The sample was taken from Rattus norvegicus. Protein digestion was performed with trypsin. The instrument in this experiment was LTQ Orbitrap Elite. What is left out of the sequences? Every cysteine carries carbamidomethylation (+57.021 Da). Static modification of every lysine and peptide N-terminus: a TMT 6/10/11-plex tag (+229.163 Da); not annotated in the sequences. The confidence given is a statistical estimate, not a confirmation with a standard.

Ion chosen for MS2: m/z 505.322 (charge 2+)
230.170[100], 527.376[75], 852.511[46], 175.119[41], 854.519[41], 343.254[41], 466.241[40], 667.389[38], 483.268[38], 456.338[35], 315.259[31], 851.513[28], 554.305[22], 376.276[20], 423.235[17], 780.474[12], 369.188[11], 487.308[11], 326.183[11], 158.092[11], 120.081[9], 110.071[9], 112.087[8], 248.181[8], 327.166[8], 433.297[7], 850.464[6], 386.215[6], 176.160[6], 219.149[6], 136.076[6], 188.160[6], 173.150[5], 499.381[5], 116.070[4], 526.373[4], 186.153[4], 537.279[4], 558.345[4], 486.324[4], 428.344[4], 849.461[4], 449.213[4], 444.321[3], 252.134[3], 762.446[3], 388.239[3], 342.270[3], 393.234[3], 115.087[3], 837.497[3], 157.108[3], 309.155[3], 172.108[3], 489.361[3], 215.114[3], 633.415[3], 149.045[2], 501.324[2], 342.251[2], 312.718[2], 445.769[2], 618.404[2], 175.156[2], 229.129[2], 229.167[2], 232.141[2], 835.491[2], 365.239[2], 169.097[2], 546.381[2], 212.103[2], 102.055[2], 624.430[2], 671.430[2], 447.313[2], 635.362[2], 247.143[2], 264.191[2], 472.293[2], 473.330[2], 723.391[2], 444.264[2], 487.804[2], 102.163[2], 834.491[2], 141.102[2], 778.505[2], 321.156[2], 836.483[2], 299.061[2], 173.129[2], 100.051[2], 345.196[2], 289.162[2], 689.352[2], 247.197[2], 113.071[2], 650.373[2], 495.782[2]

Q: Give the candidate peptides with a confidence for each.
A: ILAPPGGR - 0.98

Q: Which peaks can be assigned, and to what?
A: imm. R-NH3 = 112.087, int. AP-CO = 141.102, y1-H2O = 157.108, y1-NH3 = 158.092, int. AP = 169.097, y1 = 175.119, int. PGG = 212.103, y2-NH3 = 215.114, intact tag = 230.170, y2 = 232.141, int. PPG = 252.134, y3 = 289.162, int. PPGG = 309.155, a1 = 315.259, b1 = 343.254, y4-NH3 = 369.188, y4 = 386.215, a2 = 428.344, b2 = 456.338, y5-NH3 = 466.241, y5 = 483.268, a3 = 499.381, b3 = 527.376, y6-NH3 = 537.279, y6 = 554.305, b4 = 624.430, y7 = 667.389, b6 = 778.505

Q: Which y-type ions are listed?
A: y1, y2, y3, y4, y5, y6 and y7.

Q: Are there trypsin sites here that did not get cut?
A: No.

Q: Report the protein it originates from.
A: Dihydropyrimidinase-related protein 5 (Dpysl5, Q9JHU0), residues 552 to 559 (other genes whose proteins hold it: 1).